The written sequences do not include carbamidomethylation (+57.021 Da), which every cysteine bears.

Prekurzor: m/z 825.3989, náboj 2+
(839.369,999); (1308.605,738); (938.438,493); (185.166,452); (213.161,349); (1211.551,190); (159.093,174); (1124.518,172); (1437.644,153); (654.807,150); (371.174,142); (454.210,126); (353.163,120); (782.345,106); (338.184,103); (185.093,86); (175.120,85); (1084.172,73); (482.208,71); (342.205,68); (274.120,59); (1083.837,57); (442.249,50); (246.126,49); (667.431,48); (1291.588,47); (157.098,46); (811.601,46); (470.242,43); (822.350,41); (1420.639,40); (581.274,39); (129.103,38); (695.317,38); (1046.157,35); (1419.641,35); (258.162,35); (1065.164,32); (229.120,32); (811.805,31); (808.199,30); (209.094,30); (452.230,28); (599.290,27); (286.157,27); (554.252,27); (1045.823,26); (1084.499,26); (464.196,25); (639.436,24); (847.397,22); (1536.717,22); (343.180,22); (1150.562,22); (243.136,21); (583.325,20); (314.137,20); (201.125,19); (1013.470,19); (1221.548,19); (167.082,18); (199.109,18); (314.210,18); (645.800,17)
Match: IVEPSWVGSNNEYR
Match probability: 99%
Not ruled out: none close
Molecular formula: C73H108N20O24
Precursor mass error: -0.8 ppm
Bonds covered: 12 of 13
Precursor neutral mass: 1648.783 Da
Order not fixed by the main ion series: N11-E12
Peak labels:
| m/z | ion |
|---|---|
| 175.12 | y1+ +R |
| 338.18 | y2+ +Y |
| 581.27 | y4+ +NE |
| 695.32 | y5+ +N |
| 782.35 | y6+ +S |
| 839.37 | y7+ +G |
| 938.44 | y8+ +V |
| 1124.52 | y9+ +W |
| 1211.55 | y10+ +S |
| 1308.61 | y11+ +P |
| 654.81 | y11++ |
| 1437.64 | y12+ +E |
| 1536.72 | y13+ +V |
| 213.16 | b2+ +IV |
| 342.21 | b3+ +E |
| 822.35 | y7-NH3+ |
| 554.25 | y9-NH3++ |
| 1291.59 | y11-NH3+ |
| 645.80 | y11-H2O++ |
| 1419.64 | y12-H2O+ |
| 185.17 | a2+ |
| 314.21 | a3+ |
| 129.10 | VG-CO internal |
| 157.10 | VG internal |
| 167.08 | PS-H2O internal |
| 185.09 | PS internal |
| 201.13 | VE-CO internal |
| 229.12 | VE internal |
| 246.13 | SW-CO internal |
| 258.16 | WV-CO internal |
| 274.12 | SW internal |
| 286.16 | WV internal |
| 314.14 | EPS internal |
| 343.18 | WVG internal |
| 353.16 | PSW-H2O internal |
| 371.17 | PSW internal |
| 470.24 | PSWV internal |
| 159.09 | Imm-W |
| 1420.64 | y12-H2O+ M+1 |

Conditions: For digestion, trypsin was used. Note that the data were acquired on Orbitrap Exploris 480 with HCD fragmentation.